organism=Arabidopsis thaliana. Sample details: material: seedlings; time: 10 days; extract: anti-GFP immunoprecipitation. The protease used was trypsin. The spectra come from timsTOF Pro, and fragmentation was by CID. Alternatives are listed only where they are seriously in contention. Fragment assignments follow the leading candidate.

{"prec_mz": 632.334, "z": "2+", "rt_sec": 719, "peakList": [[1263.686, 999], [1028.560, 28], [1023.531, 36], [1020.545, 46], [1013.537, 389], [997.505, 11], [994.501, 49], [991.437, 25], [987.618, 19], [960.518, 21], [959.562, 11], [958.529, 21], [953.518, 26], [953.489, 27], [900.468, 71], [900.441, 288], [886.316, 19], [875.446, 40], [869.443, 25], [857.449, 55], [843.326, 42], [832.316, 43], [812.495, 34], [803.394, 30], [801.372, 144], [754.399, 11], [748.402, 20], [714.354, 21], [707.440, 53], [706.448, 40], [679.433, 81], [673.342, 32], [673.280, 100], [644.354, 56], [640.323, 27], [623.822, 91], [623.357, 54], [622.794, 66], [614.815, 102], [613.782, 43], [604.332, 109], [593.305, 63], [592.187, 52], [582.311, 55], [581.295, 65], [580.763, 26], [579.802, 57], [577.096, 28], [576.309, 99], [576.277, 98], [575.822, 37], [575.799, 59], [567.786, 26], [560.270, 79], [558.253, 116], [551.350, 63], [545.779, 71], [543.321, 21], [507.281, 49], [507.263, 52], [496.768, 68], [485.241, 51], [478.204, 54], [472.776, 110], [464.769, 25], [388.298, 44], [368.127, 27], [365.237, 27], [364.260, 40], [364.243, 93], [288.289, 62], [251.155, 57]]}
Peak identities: 251.155: b2, 364.243: b3, 507.263: y8(2+), 558.253: y4, 575.799: y9(2+), 623.822: parent-NH3(2+), 673.280: y5, 801.372: y6, 900.441: y7, 958.529: b8, 1013.537: y8
Ranking:
1. IHIVKDHDMR 0.99
Modified residues: none
Formula: C54H90N18O15S
Calculated monoisotopic mass: 1262.6554 Da
Matched intensity: 27%
Backbone bonds with an ion: 7 of 9
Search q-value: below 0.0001
Precursor neutral mass: 1262.653 Da